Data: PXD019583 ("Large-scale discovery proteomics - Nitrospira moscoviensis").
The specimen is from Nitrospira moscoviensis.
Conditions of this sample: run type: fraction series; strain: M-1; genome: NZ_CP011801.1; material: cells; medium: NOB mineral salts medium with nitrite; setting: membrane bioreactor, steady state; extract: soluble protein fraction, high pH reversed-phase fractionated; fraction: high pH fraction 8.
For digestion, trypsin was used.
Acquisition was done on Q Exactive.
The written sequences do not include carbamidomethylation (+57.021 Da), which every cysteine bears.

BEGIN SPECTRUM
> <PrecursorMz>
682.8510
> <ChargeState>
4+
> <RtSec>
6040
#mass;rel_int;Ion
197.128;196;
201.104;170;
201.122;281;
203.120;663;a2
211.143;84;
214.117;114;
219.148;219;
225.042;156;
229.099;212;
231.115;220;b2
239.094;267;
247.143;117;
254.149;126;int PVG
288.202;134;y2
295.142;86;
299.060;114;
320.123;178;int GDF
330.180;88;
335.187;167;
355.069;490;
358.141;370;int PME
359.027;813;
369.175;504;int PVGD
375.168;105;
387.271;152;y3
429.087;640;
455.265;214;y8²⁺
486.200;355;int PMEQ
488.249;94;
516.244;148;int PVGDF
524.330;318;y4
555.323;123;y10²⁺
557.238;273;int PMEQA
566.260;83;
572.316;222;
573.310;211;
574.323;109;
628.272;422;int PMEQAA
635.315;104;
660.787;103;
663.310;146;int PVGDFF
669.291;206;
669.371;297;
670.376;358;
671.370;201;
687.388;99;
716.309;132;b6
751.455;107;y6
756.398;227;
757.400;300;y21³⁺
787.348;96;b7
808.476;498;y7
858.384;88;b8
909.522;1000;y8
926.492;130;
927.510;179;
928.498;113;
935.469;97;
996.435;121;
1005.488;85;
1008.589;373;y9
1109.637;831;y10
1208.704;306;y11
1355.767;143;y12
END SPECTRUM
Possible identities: {"VMPMEQAAPVGDFFVTVTGNIHVIR": "99%"}
Mods: none
Precursor mass error: -4.7 ppm
Matched intensity: 53%
Bonds covered: 15 of 24
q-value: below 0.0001
Taxon: Nitrospira moscoviensis
Residues the ladder does not order: V1-M2, P3-M4, E5-Q6, P9-F13, N20-I21, I24-R25